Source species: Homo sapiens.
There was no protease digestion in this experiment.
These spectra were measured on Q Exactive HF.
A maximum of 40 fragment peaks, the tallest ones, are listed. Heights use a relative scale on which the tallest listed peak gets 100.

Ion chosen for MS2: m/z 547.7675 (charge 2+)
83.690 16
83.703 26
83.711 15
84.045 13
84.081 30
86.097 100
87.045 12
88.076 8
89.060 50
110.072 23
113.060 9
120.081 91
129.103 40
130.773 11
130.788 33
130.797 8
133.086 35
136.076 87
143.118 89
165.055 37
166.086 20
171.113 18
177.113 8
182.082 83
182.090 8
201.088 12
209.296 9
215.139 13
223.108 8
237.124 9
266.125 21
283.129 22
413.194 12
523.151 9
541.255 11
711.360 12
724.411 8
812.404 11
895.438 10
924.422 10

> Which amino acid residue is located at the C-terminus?
That is tyrosine (Y).

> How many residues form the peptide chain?
Residues: 9.

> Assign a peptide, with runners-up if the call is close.
- GLFQHQTTY (very strong, 98%)

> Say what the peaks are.
84.05 -> Q-NH3 immonium, 86.10 -> L/I immonium, 110.07 -> H immonium, 120.08 -> F immonium, 136.08 -> Y immonium, 143.12 -> a2, 171.11 -> b2, 182.08 -> y1, 266.13 -> internal-QH, 283.13 -> y2, 413.19 -> internal-FQH, 541.26 -> internal-FQHQ, 711.36 -> b6, 812.40 -> b7, 895.44 -> b8-H2O, 924.42 -> y7

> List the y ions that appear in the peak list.
y1, y2 and y7.